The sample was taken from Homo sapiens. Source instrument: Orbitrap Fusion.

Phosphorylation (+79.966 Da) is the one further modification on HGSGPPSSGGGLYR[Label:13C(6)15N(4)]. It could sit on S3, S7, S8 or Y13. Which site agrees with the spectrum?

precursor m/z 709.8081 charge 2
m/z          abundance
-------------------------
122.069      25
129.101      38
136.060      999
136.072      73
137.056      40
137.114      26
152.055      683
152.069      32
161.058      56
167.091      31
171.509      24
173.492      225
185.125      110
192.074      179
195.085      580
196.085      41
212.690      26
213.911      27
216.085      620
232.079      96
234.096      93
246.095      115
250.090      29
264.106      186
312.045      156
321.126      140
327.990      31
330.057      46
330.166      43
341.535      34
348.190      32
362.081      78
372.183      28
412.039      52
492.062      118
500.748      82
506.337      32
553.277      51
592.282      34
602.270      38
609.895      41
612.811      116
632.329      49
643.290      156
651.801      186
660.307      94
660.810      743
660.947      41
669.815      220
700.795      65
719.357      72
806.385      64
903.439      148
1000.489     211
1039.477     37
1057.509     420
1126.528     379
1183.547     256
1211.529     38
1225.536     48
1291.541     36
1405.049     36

Position of the modification: S3. Written out: HGS[Phospho]GPPSSGGGLYR[Label:13C(6)15N(4)]. A modification at S3 accounts for y(9) at 903.439, y(10) at 1000.489 and y(11) at 1057.509, whereas one at S7 does not. The observation of y(9) at 903.439, y(10) at 1000.489 and y(11) at 1057.509 is consistent with S3 and inconsistent with S8. Agreement with y(9) at 903.439, y(10) at 1000.489 and y(11) at 1057.509 is found for S3 but not for Y13.

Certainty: 0.99
Marked peaks:
660.81: precursor-98^2
195.09: b(2)
1057.51: y(11)
1126.53: y(12)-98
1183.55: y(13)-98
1000.49: y(10)
264.11: b(3)-98
903.44: y(9)
321.13: b(4)-98
185.13: y(1)
500.75: y(10)^2
362.08: b(3)
136.07: imm Y
719.36: y(7)
700.80: precursor-18^2
806.39: y(8)
632.33: y(6)
196.09: b(2) 13C
602.27: b(7)-98
1039.48: y(11)-18
592.28: y(13)-98^2
348.19: y(2)
167.09: a(2)